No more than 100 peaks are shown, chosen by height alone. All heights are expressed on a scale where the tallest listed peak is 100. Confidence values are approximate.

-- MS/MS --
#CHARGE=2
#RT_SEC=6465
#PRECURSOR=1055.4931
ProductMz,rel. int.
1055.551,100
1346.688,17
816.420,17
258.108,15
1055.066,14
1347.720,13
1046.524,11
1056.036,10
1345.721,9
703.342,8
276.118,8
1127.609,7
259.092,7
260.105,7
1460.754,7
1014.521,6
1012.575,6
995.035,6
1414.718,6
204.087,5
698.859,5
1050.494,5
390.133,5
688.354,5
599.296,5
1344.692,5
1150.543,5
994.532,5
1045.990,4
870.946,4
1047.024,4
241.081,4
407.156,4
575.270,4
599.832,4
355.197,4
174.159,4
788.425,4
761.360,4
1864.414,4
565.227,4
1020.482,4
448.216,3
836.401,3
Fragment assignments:
y2-H2O	258.108
y2-NH3	259.092
y2	276.118
PSAV internal	355.197
y3-NH3	390.133
y3	407.156
VGYQ internal	448.216
y5	565.227
b7	688.354
a8	788.425
b8	816.420
b10	1014.521
b11	1127.609
b14	1414.718
Peptide: IPSAVGYQPTLATDMGTMQE
Confidence in the match: very likely, 90%
Elemental formula: C90H144N22O32S2
Calculated monoisotopic mass: 2108.9758 Da
Precursor mass error: -2.0 ppm
Backbone bonds with an ion: 8 of 19
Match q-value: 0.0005
Measured neutral mass: 2108.972 Da
Termini: one end was not made by the enzyme

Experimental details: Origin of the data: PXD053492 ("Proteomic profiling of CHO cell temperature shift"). The sample analysed here came from Cricetulus griseus. Cells were lysed in RIPA buffer with sonication, then digested with trypsin by semi-automated SP3. Peptides were separated by nano C18 reversed-phase LC with a 150 min gradient and analysed by Orbitrap DDA (top 20 HCD) in positive mode. Recorded for this sample: strain: CHO-K1 (monoclonal antibody producing); material: cells; medium: SFM-II; treatment: 37 °C (no shift). For digestion, trypsin was used. These are HCD spectra acquired on Orbitrap Eclipse.